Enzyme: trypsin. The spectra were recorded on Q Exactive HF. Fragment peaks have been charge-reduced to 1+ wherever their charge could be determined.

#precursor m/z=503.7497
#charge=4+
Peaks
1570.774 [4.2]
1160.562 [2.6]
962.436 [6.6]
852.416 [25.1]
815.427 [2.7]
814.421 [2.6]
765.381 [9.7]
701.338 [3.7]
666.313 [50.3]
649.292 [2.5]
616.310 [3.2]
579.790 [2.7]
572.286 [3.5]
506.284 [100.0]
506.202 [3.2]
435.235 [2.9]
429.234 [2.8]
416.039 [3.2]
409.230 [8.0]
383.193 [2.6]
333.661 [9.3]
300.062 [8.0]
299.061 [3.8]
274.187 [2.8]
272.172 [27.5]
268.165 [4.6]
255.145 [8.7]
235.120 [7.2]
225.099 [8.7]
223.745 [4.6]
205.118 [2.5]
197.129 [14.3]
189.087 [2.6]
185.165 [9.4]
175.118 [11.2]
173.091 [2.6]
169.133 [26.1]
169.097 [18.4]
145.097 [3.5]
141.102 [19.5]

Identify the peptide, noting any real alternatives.
APVIFSHSSAYSVC[+57.0215]PHPR
Match probability: 0.99

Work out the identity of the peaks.
141.102 a2
169.097 b2
169.133 PV-CO internal
175.118 y1
197.129 PV internal
205.118 y3(2+)
225.099 SH internal
235.120 PH internal
255.145 y2-NH3
268.165 b3
272.172 y2
333.661 y5(2+)
383.193 y6(2+)
409.230 y3
506.284 y4
649.292 y5-NH3
666.313 y5
765.381 y6
852.416 y7
1160.562 b11

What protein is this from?
Dipeptidase (VDGE_01415, A0A444RV28), residues 317 to 334 (other genes whose proteins hold it: 1).

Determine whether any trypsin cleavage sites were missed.
Zero missed sites.

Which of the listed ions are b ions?
b2, b3 and b11.

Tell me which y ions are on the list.
y1, y2, y3, y4, y5, y6 and y7.